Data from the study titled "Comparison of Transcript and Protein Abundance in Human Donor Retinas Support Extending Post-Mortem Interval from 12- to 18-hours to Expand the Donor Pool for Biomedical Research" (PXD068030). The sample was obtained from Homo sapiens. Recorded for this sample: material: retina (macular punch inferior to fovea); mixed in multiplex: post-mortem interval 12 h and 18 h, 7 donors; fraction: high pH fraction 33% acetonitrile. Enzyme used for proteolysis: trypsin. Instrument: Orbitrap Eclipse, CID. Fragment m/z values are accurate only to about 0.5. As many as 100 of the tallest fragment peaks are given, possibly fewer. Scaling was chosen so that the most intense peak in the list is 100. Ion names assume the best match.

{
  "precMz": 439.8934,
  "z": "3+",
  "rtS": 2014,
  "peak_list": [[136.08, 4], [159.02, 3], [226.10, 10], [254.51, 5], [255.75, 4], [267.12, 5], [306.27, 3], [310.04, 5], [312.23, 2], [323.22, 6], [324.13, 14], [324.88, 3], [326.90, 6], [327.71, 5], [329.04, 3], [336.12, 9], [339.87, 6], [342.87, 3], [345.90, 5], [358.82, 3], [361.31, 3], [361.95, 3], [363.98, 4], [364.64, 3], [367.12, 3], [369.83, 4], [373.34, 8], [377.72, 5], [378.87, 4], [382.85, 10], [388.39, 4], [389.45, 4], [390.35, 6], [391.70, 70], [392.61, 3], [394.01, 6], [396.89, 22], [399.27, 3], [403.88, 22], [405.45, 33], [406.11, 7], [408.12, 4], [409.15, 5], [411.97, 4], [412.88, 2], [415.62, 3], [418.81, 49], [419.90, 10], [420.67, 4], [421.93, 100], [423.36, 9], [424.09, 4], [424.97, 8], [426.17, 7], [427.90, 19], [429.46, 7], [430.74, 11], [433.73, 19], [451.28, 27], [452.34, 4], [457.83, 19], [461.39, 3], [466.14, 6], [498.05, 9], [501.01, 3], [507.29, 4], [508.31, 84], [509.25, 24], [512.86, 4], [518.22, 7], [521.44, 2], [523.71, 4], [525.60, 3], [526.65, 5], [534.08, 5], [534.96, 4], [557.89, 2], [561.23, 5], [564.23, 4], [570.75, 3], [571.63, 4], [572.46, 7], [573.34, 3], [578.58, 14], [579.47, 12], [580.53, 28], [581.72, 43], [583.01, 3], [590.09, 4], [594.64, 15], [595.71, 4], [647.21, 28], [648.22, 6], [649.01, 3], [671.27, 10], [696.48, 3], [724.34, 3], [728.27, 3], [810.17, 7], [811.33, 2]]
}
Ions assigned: 508.31 -> y2, 405.45 -> b6^2+, 647.21 -> b5, 451.28 -> y1, 509.25 -> y2 13C, 396.89 -> y7^3+ or b6-H2O^2+, 457.83 -> y5^2+, 594.64 -> y7^2+, 324.13 -> b5^2+, 226.10 -> y1^2+, 671.27 -> y3, 336.12 -> y3^2+, 648.22 -> b5 13C, 267.12 -> b2, 452.34 -> y1 13C, 136.08 -> imm(Y), 159.02 -> imm(W)
Leading candidate: [+42.0106]-SHHWGYGK[+304.2071] (99%)
Mods: acetylation on the N-terminus and a TMTpro tag on K8
Molecular formula: C55[13C]7H85N15[15N]2O15
Calculated monoisotopic mass: 1316.6587 Da
Error: -0.2 ppm
Bond coverage: 6 of 7
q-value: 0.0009
Residues whose order the peaks leave open: W4-G5